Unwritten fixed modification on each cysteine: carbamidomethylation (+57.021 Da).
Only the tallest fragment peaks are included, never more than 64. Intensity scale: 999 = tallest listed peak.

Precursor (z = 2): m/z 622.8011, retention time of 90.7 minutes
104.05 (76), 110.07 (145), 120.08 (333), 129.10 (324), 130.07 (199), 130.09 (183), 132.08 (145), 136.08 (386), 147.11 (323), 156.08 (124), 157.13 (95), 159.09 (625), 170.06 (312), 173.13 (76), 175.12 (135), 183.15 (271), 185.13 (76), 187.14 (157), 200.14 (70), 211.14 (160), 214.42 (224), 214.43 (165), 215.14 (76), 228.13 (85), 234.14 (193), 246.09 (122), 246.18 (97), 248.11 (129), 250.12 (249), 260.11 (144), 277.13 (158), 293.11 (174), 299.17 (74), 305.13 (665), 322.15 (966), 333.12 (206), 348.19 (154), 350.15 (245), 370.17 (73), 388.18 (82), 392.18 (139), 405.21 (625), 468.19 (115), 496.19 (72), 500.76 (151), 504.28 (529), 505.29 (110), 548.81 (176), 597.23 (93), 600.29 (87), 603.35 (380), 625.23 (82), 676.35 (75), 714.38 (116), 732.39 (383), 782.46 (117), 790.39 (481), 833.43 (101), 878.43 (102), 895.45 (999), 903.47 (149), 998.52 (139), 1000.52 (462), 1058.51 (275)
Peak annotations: 147.11 y1 +K | 234.14 y2 +S | 348.19 y3 +N | 405.21 y4 +G | 504.28 y5 +V | 603.35 y6 +V | 732.39 y7 +E | 895.45 y8 +Y | 1058.51 y9 +Y | 350.15 b2 +WY | 129.10 y1-H2O | 130.09 y1-NH3 | 388.18 y4-NH3 | 714.38 y7-H2O | 878.43 y8-NH3 | 322.15 a2 | 293.11 int(YE) | 392.18 int(YEV) | 136.08 imm. Y | 159.09 imm. W
Sequence: WYYEVVGNSK (99%)
PTMs: none | Calculated monoisotopic mass: 1243.5873 Da | Error: +0.2 ppm | Intensity explained: 50% | Bond coverage: 9 of 9

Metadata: Sample conditions: organism: microbial mat metagenome (Epsilon- and Gammaproteobacteria); material: filamentous microbial biofilm; setting: shallow-water marine gas vent, about 3 m depth; extract: total protein, Laemmli buffer and urea, in-gel trypsin digest; method: label-free nanoLC-MS/MS, C18, Q Exactive HF, data-dependent acquisition. Peptides were generated by digestion with trypsin.